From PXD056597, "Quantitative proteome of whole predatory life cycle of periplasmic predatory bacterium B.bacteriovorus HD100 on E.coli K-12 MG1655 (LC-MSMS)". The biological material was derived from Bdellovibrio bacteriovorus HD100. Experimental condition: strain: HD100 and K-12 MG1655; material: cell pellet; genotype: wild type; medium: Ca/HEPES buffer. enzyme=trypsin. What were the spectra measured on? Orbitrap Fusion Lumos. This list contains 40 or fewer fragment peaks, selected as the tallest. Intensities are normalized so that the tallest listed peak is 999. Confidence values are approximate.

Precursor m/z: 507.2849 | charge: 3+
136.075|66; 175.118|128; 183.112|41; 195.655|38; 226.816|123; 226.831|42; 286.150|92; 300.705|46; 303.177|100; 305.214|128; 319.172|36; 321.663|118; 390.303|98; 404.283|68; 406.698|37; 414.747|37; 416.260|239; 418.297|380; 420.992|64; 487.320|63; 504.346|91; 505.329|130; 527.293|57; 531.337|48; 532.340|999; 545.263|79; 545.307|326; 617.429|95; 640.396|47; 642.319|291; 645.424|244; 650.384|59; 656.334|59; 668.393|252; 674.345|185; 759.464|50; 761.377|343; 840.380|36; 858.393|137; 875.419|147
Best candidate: (tmtpro)-LNLNSEELQR
Assignment confidence: 99%
PTMs: a TMTpro tag on the N-terminus | Precursor mass error: +0.1 ppm | Intensity explained: 69% | Bonds covered: 9 of 9 | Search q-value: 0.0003 | Protein: HTH cro/C1-type domain-containing protein (Bd0687, Q6MQ01)
Assigned peaks:
136.075|66 unassigned; 175.118|128 y1; 183.112|41 unassigned; 195.655|38 unassigned; 226.816|123 unassigned; 226.831|42 unassigned; 286.150|92 y2-NH3; 300.705|46 unassigned; 303.177|100 y2; 305.214|128 cleaved tag; 319.172|36 unassigned; 321.663|118 unassigned; 390.303|98 a1; 404.283|68 unassigned; 406.698|37 unassigned; 414.747|37 unassigned; 416.260|239 y3; 418.297|380 b1; 420.992|64 unassigned; 487.320|63 unassigned; 504.346|91 a2; 505.329|130 unassigned; 527.293|57 y4-H2O; 531.337|48 unassigned; 532.340|999 b2; 545.263|79 unassigned; 545.307|326 y4; 617.429|95 a3; 640.396|47 unassigned; 642.319|291 unassigned; 645.424|244 b3; 650.384|59 unassigned; 656.334|59 y5-H2O; 668.393|252 unassigned; 674.345|185 y5; 759.464|50 b4; 761.377|343 y6; 840.380|36 unassigned; 858.393|137 y7-NH3; 875.419|147 y7